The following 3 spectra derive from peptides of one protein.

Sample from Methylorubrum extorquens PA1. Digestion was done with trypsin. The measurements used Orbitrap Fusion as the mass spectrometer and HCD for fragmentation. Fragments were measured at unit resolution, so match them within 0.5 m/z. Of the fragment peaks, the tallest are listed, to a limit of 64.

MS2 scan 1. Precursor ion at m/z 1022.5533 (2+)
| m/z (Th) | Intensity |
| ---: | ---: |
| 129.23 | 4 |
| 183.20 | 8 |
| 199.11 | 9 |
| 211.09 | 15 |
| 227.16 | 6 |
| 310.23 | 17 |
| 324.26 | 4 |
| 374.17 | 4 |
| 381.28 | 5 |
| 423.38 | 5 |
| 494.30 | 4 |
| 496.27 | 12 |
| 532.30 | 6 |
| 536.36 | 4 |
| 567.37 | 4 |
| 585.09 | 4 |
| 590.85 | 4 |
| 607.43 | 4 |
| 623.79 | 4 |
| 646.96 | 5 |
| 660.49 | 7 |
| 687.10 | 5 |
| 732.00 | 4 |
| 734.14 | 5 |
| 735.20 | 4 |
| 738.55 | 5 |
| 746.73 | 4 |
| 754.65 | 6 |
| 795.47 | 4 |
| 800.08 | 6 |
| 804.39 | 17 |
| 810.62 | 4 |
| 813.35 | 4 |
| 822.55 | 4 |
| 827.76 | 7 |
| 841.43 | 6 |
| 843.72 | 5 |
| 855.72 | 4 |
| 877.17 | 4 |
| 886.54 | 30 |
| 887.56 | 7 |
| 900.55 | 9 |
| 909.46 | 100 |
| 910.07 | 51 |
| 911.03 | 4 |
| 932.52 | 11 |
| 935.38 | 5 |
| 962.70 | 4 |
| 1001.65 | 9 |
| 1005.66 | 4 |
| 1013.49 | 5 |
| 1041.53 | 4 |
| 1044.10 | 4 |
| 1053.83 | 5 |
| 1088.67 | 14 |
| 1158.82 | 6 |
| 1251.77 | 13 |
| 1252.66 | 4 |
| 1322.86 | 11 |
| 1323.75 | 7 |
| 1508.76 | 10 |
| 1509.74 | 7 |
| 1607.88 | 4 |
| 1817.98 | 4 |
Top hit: LIPIVADAYSDPEKGTGAVK (99%)
Peak annotations:
129.23 y1-H2O
199.11 a2
227.16 b2
324.26 b3
374.17 y4
532.30 y6
536.36 b5
607.43 b6
660.49 y7
795.47 y16-H2O++
804.39 y16++
886.54 y9
887.56 y9 iso1
909.46 y18++
1001.65 y10
1088.67 y11
1158.82 b11
1251.77 y12
1252.66 y12 iso1
1322.86 y13
1323.75 y13 iso1
1508.76 y15
1509.74 y15 iso1
1607.88 y16
1817.98 y18

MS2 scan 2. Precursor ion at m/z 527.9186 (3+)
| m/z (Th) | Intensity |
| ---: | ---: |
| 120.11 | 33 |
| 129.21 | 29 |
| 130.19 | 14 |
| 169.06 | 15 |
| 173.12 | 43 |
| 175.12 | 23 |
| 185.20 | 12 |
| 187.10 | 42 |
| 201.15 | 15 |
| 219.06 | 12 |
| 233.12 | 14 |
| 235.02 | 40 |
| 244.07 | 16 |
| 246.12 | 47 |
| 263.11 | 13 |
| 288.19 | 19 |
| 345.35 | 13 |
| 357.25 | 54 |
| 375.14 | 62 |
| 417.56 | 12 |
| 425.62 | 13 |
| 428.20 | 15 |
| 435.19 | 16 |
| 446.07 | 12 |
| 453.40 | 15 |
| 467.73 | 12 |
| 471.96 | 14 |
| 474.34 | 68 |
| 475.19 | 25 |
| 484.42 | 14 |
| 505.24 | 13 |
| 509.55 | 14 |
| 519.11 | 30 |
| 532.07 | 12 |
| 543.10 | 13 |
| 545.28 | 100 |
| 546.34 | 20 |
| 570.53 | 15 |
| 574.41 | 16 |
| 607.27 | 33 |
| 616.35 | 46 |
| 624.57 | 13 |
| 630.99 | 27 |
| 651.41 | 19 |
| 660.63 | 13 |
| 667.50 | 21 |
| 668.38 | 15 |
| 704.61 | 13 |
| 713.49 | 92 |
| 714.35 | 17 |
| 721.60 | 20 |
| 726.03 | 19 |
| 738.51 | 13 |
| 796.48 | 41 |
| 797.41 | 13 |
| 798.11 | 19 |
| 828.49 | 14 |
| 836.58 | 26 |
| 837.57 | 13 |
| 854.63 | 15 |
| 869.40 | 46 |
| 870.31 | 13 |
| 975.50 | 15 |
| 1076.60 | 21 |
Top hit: MMDKTFDPAAVEAR (99%)
Peak annotations:
120.11 Imm-F
175.12 y1
235.02 a2
246.12 y2
263.11 b2
357.25 y7++
375.14 y3
435.19 b7++
474.34 y4
475.19 y4 iso1
545.28 y5
546.34 y5 iso1
607.27 b5
616.35 y6
660.63 y12++
704.61 b13++
713.49 y7
714.35 y7 iso1
726.03 y13++
828.49 y8
869.40 b7
870.31 b7 iso1
975.50 y9
1076.60 y10

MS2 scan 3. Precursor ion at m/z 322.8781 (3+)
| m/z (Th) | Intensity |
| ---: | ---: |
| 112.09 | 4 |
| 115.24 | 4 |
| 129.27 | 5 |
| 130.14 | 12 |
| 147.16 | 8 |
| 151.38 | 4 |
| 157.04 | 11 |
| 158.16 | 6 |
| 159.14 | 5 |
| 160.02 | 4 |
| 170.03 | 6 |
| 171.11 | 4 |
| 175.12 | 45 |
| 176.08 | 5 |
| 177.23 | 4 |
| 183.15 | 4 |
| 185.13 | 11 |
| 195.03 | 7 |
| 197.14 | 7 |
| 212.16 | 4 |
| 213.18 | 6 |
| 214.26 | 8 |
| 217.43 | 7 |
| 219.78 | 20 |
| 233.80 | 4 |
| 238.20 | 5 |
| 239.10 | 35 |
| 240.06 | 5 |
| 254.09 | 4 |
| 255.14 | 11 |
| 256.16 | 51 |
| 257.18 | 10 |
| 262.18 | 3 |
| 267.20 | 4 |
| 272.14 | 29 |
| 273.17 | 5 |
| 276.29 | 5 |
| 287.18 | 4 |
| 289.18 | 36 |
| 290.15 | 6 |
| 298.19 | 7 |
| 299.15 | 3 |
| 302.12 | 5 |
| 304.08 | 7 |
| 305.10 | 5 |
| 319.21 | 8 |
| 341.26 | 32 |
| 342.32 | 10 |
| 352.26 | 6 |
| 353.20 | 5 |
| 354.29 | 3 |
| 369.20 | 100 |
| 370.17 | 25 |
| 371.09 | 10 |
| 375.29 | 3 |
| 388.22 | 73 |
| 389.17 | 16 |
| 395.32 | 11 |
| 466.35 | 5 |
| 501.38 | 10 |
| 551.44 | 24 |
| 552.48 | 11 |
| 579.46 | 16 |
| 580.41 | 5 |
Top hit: VRLPLVNR (99%)
Peak annotations:
157.04 y1-H2O
175.12 y1
185.13 b3++
238.20 b2-H2O
256.16 b2
272.14 y2-NH3
289.18 y2
341.26 a3
352.26 b3-NH3
369.20 b3
388.22 y3
389.17 y3 iso1
466.35 b4
501.38 y4
579.46 b5
580.41 b5 iso1

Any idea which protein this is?
Valine--tRNA ligase (valS, A0AAX3WGP4).

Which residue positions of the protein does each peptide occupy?
MMDKTFDPAAVEAR (1-14), VRLPLVNR (252-259), LIPIVADAYSDPEKGTGAVK (260-279).

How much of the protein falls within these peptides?
Out of 906 residues, 42; that is 5%.